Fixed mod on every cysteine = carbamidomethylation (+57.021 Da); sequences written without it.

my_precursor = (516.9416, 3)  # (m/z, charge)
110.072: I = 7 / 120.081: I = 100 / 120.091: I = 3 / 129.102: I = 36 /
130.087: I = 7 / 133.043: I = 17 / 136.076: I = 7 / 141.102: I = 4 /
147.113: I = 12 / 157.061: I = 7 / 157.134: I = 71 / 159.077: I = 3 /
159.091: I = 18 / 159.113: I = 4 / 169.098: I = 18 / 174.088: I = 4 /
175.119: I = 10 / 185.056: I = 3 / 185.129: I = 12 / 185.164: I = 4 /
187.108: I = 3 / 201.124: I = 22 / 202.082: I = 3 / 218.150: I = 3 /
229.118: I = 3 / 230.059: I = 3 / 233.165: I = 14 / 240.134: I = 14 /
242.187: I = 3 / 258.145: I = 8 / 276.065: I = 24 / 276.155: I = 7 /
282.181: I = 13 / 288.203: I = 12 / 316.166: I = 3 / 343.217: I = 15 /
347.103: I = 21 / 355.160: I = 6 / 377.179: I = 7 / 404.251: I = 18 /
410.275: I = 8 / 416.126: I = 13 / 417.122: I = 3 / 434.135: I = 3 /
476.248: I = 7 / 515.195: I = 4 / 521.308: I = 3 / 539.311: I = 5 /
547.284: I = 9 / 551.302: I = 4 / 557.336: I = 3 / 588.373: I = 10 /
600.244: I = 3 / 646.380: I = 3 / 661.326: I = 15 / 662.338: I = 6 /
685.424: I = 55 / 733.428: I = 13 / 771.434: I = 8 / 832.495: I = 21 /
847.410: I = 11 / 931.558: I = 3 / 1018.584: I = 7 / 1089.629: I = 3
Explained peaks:
- 120.081: F immonium
- 157.134: a2
- 685.424: y6
- 129.102: y1-H2O
- 276.065: internal-CD
- 832.495: y7
- 347.103: internal-CDA
- 404.251: y3
- 169.098: internal-PA
- 133.043: C(cam) immonium
- 343.217: y6++
- 282.181: internal-PAI
- 185.129: b2
- 147.113: y1
- 588.373: y5
- 258.145: y2-H2O
- 410.275: internal-PAIK
- 1018.584: y9
- 276.155: y2
- 130.087: y1-NH3
- 141.102: internal-PA-CO
- 159.113: internal-SV-CO
- 316.166: internal-FPA
- 434.135: internal-CDAS
- 159.077: internal-AS
- 600.244: b6-H2O
- 1089.629: y10
- 931.558: y8
- 187.108: internal-SV
- 242.187: internal-IK
Proposed sequence: AICDASVFPAIKEK
Assignment confidence: 0.99
Theoretical neutral mass: 1547.8018 Da; Error: +0.8 ppm; Matched intensity: 67%; Neutral mass: 1547.803 Da; Residues the ladder does not order: A1-I2, C3-D4, A10-I11

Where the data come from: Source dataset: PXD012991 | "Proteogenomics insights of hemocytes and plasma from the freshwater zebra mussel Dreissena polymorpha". Species sampled: Dreissena polymorpha. Digested with trypsin. MS used: Q Exactive.